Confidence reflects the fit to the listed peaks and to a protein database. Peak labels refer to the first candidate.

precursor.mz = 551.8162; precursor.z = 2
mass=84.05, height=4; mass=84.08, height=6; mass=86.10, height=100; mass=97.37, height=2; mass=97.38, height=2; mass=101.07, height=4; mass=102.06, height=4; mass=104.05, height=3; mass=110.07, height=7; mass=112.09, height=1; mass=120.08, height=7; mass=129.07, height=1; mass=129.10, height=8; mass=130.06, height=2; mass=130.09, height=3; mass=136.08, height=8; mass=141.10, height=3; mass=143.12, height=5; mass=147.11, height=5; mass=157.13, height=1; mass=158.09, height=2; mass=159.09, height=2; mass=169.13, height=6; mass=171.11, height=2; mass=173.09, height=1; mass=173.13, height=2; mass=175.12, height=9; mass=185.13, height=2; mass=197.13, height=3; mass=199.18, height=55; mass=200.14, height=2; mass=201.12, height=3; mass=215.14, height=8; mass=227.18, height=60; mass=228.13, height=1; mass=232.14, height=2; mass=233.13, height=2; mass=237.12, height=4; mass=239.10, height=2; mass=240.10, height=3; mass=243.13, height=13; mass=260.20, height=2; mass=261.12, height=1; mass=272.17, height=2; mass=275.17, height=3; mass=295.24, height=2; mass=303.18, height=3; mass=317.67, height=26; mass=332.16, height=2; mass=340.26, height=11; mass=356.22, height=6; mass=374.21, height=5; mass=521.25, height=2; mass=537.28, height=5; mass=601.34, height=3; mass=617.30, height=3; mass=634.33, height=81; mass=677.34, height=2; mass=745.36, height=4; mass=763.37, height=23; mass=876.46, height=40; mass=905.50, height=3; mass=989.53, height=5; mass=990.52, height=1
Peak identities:
imm L/I 86.10
y(6) 634.33
b(2) 227.18
a(2) 199.18
y(8) 876.46
y(6)^2 317.67
y(7) 763.37
internal-LE 243.13
b(3) 340.26
y(1) 175.12
imm Y 136.08
internal-LE-CO 215.14
internal-LLE 356.22
y(9) 989.53
y(4) 374.21
y(5) 537.28
imm E-H2O 84.05
y(7)-H2O 745.36
imm E 102.06
internal-AG-CO 101.07
y(3) 303.18
y(6)-NH3 617.30
internal-PYA 332.16
y(2) 232.14
y(1)-NH3 158.09
internal-PY-CO 233.13
imm R-NH3 112.09
internal-AG 129.07
internal-PY 261.12
Possible peptides: {"LLLEPYAAGR": "firm, 99%"}
Formula: C51H83N13O14 | Bond coverage: 9 of 9 | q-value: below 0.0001 | Species: Paracoccus denitrificans

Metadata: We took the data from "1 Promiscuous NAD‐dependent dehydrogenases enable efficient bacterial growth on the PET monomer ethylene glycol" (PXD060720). The sample derives from Paracoccus denitrificans SD1. Conditions of this sample: material: cells. Proteolytic enzyme: trypsin. MS instrument: Orbitrap Exploris 480 | fragmentation: HCD.